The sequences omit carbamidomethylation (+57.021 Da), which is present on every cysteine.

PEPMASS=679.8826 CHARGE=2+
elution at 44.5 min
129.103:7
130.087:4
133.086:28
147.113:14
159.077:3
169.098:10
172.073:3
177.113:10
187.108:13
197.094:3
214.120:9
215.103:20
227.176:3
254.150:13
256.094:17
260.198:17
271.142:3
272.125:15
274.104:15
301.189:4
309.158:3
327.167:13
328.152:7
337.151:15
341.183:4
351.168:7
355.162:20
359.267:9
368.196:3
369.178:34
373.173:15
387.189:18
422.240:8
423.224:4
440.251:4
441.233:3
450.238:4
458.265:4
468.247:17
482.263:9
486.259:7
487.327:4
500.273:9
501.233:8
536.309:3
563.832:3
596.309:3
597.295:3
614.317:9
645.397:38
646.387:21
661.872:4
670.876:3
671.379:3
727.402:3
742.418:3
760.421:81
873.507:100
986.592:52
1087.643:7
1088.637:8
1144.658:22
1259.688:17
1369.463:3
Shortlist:
  VN[+0.9840]GTLLDGTQVLK (firm)
Modified residues: deamidation on N2; Precursor mass error: +3.9 ppm; Share of listed intensity explained: 68%; Organism: Homo sapiens; Neutral mass: 1357.751 Da; Stretches of unproven order: G8-T9
Fragment matches:
| m/z | ion |
|---|---|
| 129.103 | y(1)-H2O |
| 130.087 | y(1)-NH3 |
| 147.113 | y(1) |
| 159.077 | internal GT |
| 187.108 | a(2) |
| 197.094 | b(2)-H2O |
| 215.103 | b(2) |
| 227.176 | internal LL |
| 256.094 | internal N[+0.9840]GT-H2O |
| 260.198 | y(2) |
| 272.125 | b(3) |
| 274.104 | internal N[+0.9840]GT |
| 355.162 | b(4)-H2O |
| 359.267 | y(3) |
| 373.173 | b(4) |
| 387.189 | internal N[+0.9840]GTL |
| 458.265 | a(5) |
| 468.247 | b(5)-H2O |
| 486.259 | b(5) |
| 487.327 | y(4) |
| 563.832 | y(11)-H2O 2+ |
| 645.397 | y(6) |
| 670.876 | precursor-H2O 2+ |
| 671.379 | precursor-H2O 2+ M+1 |
| 742.418 | y(7)-H2O |
| 760.421 | y(7) |
| 873.507 | y(8) |
| 986.592 | y(9) |
| 1087.643 | y(10) |
| 1088.637 | y(10) M+1 |
| 1144.658 | y(11) |
| 1259.688 | y(12) |

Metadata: The sample was obtained from Homo sapiens. The proteins underwent trypsin digestion. Precursors were fragmented using HCD.